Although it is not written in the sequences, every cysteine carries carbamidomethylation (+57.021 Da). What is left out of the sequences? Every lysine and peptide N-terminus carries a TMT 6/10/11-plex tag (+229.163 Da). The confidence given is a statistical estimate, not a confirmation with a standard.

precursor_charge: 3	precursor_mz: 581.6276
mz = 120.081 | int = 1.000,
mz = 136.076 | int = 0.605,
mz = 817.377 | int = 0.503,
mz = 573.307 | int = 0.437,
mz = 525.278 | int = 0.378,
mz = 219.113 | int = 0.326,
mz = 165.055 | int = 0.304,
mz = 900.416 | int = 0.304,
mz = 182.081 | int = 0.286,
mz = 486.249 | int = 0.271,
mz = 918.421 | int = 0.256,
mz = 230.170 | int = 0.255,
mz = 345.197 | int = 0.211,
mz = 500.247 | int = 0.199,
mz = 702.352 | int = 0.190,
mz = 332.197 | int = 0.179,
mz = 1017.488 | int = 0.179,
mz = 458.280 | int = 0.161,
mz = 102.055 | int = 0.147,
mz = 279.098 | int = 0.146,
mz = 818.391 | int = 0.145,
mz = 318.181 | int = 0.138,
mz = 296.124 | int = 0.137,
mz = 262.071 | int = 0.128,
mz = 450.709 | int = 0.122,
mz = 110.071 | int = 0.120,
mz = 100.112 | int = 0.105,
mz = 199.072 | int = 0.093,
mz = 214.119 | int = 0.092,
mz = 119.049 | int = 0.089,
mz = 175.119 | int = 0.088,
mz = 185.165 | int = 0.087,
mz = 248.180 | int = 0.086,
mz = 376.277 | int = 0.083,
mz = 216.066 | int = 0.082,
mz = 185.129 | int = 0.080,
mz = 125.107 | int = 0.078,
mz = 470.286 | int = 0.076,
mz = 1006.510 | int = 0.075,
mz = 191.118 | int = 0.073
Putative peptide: DLDEDTVFALVNY
Match confidence: 0.99
PTMs: only the fixed ones; Chemical formula: C76[13C]4H120N15[15N]O27; Theoretical neutral mass: 1741.8613 Da; Intensity explained: 69%; Bond coverage: 9 of 12; Measured neutral mass: 1741.861 Da; Peptide ends: one end was not made by the enzyme
Identified fragments: 120.081 (F immonium); 136.076 (Y immonium); 817.377 (b5); 573.307 (b3); 219.113 (internal FA); 900.416 (b6-H2O); 182.081 (y1); 918.421 (b6); 230.170 (tag ion); 345.197 (b1); 702.352 (b4); 332.197 (internal FAL); 1017.488 (b7); 458.280 (b2); 102.055 (E immonium); 279.098 (y2-NH3); 318.181 (internal VFA); 296.124 (y2); 214.119 (internal VN); 185.129 (internal AL); 191.118 (internal FA-CO)

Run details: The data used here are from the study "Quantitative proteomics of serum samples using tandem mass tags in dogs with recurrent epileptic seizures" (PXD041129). Origin (species): Canis lupus. Proteolytic enzyme: trypsin. Instrument = Q Exactive.